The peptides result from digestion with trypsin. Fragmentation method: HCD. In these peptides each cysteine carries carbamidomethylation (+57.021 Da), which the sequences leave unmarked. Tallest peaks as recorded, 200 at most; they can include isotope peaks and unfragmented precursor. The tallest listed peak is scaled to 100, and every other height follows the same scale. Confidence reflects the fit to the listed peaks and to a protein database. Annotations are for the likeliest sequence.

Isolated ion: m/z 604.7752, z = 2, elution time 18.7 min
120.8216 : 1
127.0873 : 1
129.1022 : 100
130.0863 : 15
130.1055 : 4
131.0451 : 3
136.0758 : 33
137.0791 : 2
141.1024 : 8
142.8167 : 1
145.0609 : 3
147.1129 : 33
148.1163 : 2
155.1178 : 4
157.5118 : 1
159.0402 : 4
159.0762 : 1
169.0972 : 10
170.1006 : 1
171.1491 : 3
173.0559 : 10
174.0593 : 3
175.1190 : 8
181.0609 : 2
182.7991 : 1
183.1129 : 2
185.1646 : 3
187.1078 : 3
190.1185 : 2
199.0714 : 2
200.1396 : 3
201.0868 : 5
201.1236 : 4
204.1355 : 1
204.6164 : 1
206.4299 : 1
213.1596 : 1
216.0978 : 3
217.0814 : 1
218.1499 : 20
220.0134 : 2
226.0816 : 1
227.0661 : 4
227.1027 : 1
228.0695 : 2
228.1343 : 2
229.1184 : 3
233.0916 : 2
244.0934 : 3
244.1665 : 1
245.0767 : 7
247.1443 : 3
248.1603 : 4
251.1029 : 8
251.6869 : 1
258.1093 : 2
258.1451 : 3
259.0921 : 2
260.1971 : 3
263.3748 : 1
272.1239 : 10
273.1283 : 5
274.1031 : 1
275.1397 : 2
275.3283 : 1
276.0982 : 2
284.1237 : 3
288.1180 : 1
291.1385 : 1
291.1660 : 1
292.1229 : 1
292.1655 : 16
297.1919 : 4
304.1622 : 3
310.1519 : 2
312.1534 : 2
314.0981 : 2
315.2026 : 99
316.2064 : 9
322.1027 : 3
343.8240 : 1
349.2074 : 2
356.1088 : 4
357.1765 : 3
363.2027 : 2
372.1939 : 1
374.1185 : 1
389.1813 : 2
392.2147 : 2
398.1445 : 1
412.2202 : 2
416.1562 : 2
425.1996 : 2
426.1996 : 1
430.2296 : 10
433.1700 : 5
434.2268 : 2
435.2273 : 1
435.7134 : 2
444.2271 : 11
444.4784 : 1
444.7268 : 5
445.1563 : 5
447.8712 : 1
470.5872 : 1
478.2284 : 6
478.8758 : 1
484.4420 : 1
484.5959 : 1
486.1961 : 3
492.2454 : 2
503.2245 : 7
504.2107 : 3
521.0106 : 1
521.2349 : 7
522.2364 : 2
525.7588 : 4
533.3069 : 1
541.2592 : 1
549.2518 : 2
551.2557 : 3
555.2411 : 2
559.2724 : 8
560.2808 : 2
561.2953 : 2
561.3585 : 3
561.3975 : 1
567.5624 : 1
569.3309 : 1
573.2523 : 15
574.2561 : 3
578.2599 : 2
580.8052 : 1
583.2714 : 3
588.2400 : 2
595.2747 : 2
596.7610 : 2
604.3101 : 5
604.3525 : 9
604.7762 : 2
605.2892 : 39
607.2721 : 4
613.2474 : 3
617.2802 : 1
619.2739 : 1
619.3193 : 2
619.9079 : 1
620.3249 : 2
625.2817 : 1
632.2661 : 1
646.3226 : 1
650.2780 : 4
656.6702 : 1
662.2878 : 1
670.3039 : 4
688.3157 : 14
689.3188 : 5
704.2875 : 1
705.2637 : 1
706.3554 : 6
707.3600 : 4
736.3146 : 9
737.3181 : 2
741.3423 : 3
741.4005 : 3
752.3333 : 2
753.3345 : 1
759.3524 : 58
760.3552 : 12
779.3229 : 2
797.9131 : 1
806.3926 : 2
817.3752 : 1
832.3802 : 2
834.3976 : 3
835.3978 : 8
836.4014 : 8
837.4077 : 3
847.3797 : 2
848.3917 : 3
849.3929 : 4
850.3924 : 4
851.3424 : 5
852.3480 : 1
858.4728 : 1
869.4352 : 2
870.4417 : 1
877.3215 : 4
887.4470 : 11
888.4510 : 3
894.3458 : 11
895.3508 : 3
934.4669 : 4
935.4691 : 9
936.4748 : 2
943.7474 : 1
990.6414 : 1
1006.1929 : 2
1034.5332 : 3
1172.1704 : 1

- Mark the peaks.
  129.1022	y1-18
130.0863	y1-17
130.1055	y1-18 13C
131.0451	a1
136.0758	immonium Y
137.0791	immonium Y 13C
141.1024	int PA-28
147.1129	y1
148.1163	y1 13C
159.0402	b1
169.0972	int PA
170.1006	int PA 13C
200.1396	y2-18
201.0868	int AE
201.1236	y2-17
217.0814	int ED-28
218.1499	y2
227.0661	int ED-18
245.0767	int ED
259.0921	int EE
284.1237	int DPA
292.1655	int YK
297.1919	y3-18
315.2026	y3
316.2064	y3 13C
322.1027	b2
356.1088	int EED-18
363.2027	int YKA
374.1185	int EED
412.2202	y4-18
430.2296	y4
433.1700	b3-17
435.7134	y8-17^2+
444.2271	y8^2+
444.7268	y8^2+ 13C
445.1563	int AEED
492.2454	int YKAE
503.2245	b4-18
504.2107	b4-17
521.2349	b4
522.2364	b4 13C
525.7588	y9^2+
541.2592	y5-18
559.2724	y5
560.2808	y5 13C
604.7762	p^2+
632.2661	b5-18
650.2780	b5
670.3039	y6-18
688.3157	y6
689.3188	y6 13C
741.3423	y7-18
759.3524	y7
760.3552	y7 13C
779.3229	b6
869.4352	y8-18
870.4417	y8-18 13C
877.3215	b7-17
887.4470	y8
888.4510	y8 13C
894.3458	b7
895.3508	b7 13C

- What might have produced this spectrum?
  (+43.01)-DYKAEEDPAK
Posterior probability: 99%

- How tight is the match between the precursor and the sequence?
  The calculated value is m/z 604.7751, and the resulting error is +0.1 ppm.

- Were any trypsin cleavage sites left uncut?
  Uncut after K3; total 1.

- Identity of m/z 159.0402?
  m/z 159.0402 is b1: the first residue (D), charge 1+.